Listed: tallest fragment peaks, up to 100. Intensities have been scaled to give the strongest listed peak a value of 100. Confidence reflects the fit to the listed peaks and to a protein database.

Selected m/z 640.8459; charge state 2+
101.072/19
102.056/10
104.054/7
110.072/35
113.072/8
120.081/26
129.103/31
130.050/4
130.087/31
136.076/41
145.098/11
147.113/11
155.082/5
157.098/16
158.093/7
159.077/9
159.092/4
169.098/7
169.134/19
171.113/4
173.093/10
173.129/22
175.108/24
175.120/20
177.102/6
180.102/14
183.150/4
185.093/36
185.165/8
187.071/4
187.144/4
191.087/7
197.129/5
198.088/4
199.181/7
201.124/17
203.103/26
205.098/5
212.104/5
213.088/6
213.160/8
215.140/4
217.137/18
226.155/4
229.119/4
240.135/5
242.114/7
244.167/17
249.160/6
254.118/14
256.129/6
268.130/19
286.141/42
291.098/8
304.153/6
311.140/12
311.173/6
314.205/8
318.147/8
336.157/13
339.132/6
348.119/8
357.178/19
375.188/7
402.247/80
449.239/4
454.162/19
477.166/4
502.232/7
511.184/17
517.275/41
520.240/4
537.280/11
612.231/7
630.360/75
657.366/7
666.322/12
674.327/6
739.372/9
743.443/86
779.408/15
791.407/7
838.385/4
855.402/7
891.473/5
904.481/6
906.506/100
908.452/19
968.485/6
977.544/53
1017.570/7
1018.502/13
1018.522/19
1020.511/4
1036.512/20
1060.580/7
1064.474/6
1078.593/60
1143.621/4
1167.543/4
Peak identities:
y1: 175.120
y4: 402.247
y5: 517.275
y6: 630.360
y7: 743.443
y8: 906.506
y9: 977.544
y10: 1078.593
b2: 203.103
b3: 304.153
b4: 375.188
y1-NH3: 158.093
y10-H2O: 1060.580
b2-H2O: 185.093
b3-H2O: 286.141
b4-H2O: 357.178
b5-H2O: 520.240
a2: 175.108
internal TA-CO: 145.098
internal TA-H2O: 155.082
internal GL: 171.113
internal TA: 173.093
internal ID-CO: 201.124
internal ID: 229.119
internal TAY-H2O: 318.147
internal TAY: 336.157
internal TAYL: 449.239
immonium Y: 136.076
Best candidate: TTTAYLIDGGLR
Conf.: 99%
Mods: none; Chemical formula: C56H93N15O19; Mass error: +0.0 ppm; Bonds covered: 8 of 11; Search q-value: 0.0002; Protein match: UDP-N-acetylmuramoyl-L-alanyl-D-glutamate--2,6-diaminopimelate ligase (murE, A0ABY3ZAI1); Protein's organism: Streptomyces rimosus; Measured neutral mass: 1279.677 Da

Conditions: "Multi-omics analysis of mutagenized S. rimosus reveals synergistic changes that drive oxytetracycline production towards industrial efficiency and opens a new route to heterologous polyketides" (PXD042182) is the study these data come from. The sample was obtained from Streptomyces rimosus subsp. rimosus. Sample details: material: cells. Peptides were generated by digestion with trypsin. Measurements were performed with Q Exactive HF as the instrument. Peaks come from MaxQuant's processed lists, in which most multiply charged fragments are given as 1+.